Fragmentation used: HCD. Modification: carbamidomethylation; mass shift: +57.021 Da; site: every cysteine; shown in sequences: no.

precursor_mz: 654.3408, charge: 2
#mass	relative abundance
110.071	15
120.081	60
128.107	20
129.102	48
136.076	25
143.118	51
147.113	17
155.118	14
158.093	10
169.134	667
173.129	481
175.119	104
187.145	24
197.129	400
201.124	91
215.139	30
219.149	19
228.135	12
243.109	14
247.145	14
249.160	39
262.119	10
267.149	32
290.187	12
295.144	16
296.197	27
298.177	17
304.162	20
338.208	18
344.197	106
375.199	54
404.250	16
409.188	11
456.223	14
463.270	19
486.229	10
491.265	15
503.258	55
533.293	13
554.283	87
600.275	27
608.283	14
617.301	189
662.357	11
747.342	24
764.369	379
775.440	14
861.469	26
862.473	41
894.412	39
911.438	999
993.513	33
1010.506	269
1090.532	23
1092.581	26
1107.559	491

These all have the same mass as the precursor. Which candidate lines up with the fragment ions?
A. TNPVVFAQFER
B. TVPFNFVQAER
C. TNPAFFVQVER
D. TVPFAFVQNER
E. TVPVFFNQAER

Answer: E

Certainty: 0.99
Identified fragments: y1 (175.119) | y2 (304.162) | y3 (375.199) | y4 (503.258) | y5 (617.301) | y6 (764.369) | y7 (911.438) | y7++ (456.223) | y8 (1010.506) | y9 (1107.559) | y9++ (554.283) | b2 (201.124) | b3 (298.177) | y1-NH3 (158.093) | y4-NH3 (486.229) | y5-NH3 (600.275) | y6-NH3 (747.342) | y7-NH3 (894.412) | y9-NH3 (1090.532) | a2 (173.129) | int VP-CO (169.134) | int VP (197.129) | int VF-CO (219.149) | int NQ (243.109) | int VF (247.145) | int FN (262.119) | int FF-CO (267.149) | int FF (295.144) | int VPV (296.197) | int PVF (344.197) | int FFN (409.188) | int PVFF (491.265) | Imm-F (120.081)